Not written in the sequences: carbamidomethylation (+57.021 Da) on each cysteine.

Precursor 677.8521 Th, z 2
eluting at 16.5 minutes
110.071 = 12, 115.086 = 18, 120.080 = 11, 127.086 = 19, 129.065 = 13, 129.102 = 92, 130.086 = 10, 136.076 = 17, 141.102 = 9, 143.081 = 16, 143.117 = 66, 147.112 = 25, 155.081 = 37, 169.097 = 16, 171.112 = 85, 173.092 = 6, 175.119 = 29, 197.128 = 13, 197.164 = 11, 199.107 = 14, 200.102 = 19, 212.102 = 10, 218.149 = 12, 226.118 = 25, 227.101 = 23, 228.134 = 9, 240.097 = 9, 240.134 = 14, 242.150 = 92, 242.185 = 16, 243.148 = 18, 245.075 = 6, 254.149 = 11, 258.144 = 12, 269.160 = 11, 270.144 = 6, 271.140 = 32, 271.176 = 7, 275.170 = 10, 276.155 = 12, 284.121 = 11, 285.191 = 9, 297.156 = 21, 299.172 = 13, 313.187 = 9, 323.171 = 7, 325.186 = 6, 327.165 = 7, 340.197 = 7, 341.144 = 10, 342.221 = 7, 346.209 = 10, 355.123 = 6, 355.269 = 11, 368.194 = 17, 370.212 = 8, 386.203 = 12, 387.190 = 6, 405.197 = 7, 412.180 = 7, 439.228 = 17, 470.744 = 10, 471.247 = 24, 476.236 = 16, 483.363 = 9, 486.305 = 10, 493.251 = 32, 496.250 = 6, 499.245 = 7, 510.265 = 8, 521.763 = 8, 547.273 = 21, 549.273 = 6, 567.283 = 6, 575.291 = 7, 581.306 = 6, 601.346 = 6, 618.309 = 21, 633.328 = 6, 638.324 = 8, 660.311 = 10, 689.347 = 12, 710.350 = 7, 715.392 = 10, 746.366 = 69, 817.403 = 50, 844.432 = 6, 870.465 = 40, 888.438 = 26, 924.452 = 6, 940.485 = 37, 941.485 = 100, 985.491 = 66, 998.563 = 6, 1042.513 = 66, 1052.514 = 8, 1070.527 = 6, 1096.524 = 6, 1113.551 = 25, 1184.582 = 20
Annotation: 115.086: AA-CO internal, 127.086: GP-CO internal, 129.065: AG internal, 129.102: y1-H2O+, 130.086: y1-NH3+, 141.102: PA-CO internal, 143.081: AA internal, 143.117: a2+, 147.112: y1+, 155.081: GP internal, 169.097: PA internal, 171.112: b2+, 200.102: AAG internal, 226.118: AGP internal, 240.134: PAA internal, 242.150: b3+, 258.144: y2-H2O+, 271.140: AAGA internal, 276.155: y2+, 285.191: a4+, 297.156: AAGP internal, 299.172: VAAG internal, 313.187: b4+, 368.194: PAAGA internal, 370.212: b5+, 387.190: y3-H2O+, 405.197: y3+, 439.228: PAAGAA internal, 476.236: y4+, 493.251: y11++, 521.763: y12++, 547.273: y5+, 618.309: y6+, 633.328: y15-H2O++, 689.347: y7+, 746.366: y8+, 817.403: y9+, 888.438: y10+, 985.491: y11+, 1042.513: y12+, 1096.524: y13-NH3+, 1113.551: y13+, 1184.582: y14+
Best candidate: AVAAGPAAGAAAAEEK
Probability correct: 0.99
Modifications: none; Molecular formula: C57H95N17O21; Theoretical neutral mass: 1353.6888 Da; Cleavages seen: 14 of 15; Measured neutral mass: 1353.690 Da; Specificity: one end was not made by the enzyme; Order not shown by the fragments: A1-V2

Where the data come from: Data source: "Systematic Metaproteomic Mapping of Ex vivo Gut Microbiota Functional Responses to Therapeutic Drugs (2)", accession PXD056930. Conditions of this sample: organism: human gut metagenome; material: feces (ex vivo cultured gut microbiota). The digest was prepared with trypsin. Fragmentation was carried out by HCD, with Orbitrap Exploris 480 as the instrument.